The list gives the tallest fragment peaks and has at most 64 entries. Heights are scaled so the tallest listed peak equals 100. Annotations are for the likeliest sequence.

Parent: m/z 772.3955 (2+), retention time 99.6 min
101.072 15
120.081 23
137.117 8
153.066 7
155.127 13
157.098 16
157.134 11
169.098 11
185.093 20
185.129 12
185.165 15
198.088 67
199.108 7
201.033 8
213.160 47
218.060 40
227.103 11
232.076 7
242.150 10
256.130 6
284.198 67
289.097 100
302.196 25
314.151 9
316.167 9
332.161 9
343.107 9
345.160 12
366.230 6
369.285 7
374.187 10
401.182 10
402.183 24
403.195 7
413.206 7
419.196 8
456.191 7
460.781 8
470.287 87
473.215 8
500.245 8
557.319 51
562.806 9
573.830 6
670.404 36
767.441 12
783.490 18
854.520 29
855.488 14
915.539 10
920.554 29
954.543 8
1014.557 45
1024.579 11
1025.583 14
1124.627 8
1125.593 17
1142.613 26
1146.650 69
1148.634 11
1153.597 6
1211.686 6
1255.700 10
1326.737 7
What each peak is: Imm-Q 101.072; Imm-F 120.081; y1-H2O 137.117; y1 155.127; int SP-CO 157.098; int AL-CO 157.134; int PA 169.098; int SP 185.093; int AL 185.129; b2 218.060; int C(+57.02)A 232.076; int LQ 242.150; int SPA 256.130; b3 289.097; y2 302.196; int PAF 316.167; int C(+57.02)AL 345.160; a4 374.187; b4 402.183; y4 470.287; y5 557.319; y10-H2O++ 562.806; y6 670.404; y7 783.490; y8 854.520; y9 1014.557; y10-NH3 1125.593; y10 1142.613; y11 1255.700; y12 1326.737
Candidates, best first:
1. GC(+57.02)ALQC(+57.02)AILSPAFK(+8.01) (confidence 99%)
Modifications: carbamidomethylation on C2, carbamidomethylation on C6 and a heavy SILAC label on K14; Elemental formula: C61[13C]6H110N16[15N]2O19S2; Precursor mass error: -0.9 ppm; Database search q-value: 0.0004; Order taken from the database: G1-C2, P11-A12

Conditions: The material is from Homo sapiens. Sample details: strain: SNU-5; material: cells; health: stomach cancer; fraction: fraction 7. The enzyme used for digestion was trypsin. The instrument in this experiment was Q Exactive; ions were fragmented by HCD.